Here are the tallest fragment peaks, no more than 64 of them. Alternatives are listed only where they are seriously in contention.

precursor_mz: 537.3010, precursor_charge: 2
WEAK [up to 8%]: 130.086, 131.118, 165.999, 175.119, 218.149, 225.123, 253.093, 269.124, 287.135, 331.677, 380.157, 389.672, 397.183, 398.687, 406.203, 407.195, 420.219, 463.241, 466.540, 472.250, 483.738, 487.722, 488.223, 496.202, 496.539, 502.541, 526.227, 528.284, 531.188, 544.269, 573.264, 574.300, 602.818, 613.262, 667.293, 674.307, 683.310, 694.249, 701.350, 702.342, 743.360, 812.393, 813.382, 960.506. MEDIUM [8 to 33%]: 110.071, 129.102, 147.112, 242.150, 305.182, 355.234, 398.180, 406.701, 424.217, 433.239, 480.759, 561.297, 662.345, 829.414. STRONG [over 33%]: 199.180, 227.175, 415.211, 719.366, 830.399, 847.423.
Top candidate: LLQGTQQSAK
Certainty: very high, 99%
Formula: C45H80N14O16
Calculated monoisotopic mass: 1072.5877 Da
Precursor error: -0.2 ppm
Intensity explained: 77%
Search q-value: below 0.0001
Protein: DJ-1 family protein (CLOSTASPAR_03029, C0D192)
Residues: 175-184
Residues whose order the peaks leave open: none
Explained peaks:
147.112 → y1
218.149 → y2
305.182 → y3
433.239 → y4
561.297 → y5
662.345 → y6
331.677 → y6++
719.366 → y7
847.423 → y8
424.217 → y8++
960.506 → y9
480.759 → y9++
227.175 → b2
355.234 → b3
129.102 → y1-H2O
130.086 → y1-NH3
544.269 → y5-NH3
701.350 → y7-H2O
702.342 → y7-NH3
829.414 → y8-H2O
830.399 → y8-NH3
415.211 → y8-H2O++
472.250 → y9-NH3++
199.180 → a2
242.150 → internal-LQ
269.124 → internal-QGT-H2O
287.135 → internal-QGT

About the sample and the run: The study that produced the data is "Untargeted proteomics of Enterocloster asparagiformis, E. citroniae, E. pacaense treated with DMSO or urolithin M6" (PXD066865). Sample conditions: material: cell lysate; treatment: vehicle (DMSO); time: 4 h. Protease used: trypsin. Instrument | Orbitrap Fusion.